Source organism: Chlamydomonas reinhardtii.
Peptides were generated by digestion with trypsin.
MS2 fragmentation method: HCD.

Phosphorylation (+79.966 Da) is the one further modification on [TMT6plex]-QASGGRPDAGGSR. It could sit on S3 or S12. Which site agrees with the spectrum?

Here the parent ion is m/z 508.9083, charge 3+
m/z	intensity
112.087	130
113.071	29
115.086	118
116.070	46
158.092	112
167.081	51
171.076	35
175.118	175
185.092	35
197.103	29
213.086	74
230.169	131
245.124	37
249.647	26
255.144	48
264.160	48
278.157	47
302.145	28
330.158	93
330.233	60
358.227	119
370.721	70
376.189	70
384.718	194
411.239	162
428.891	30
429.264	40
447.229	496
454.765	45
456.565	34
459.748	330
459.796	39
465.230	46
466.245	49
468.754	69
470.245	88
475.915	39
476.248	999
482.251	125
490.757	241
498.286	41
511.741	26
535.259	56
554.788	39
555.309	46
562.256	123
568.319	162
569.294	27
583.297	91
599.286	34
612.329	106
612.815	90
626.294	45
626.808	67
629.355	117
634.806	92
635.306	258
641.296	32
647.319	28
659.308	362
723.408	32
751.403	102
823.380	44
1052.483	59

The answer is S3, corresponding to [TMT6plex]-QAS[Phospho]GGRPDAGGSR. For y5 at 447.229, y6 at 562.256 and y7 at 659.308, S3 gives a match and placement on S12 gives none.

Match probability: 0.99
Labelled peaks: 175.12 [y1] | 376.19 [y4] | 447.23 [y5] | 562.26 [y6] | 659.31 [y7] | 330.16 [y7++] | 465.23 [y10++] | 358.23 [b1] | 429.26 [b2] | 158.09 [y1-NH3] | 245.12 [y2-NH3] | 302.15 [y3-NH3] | 641.30 [y7-H2O] | 535.26 [y12-H3PO4++] | 498.29 [b3-H3PO4] | 555.31 [b4-H3PO4] | 612.33 [b5-H3PO4] | 384.72 [b6-H3PO4++] | 490.76 [b8-H3PO4++] | 554.79 [b10-H3PO4++] | 583.30 [b11-H3PO4++] | 626.81 [b12-H3PO4++] | 330.23 [a1] | 476.25 [precursor-H3PO4+++] | 185.09 [int(PD-CO)] | 213.09 [int(PD)] | 112.09 [imm(R-NH3)] | 230.17 [tag ion]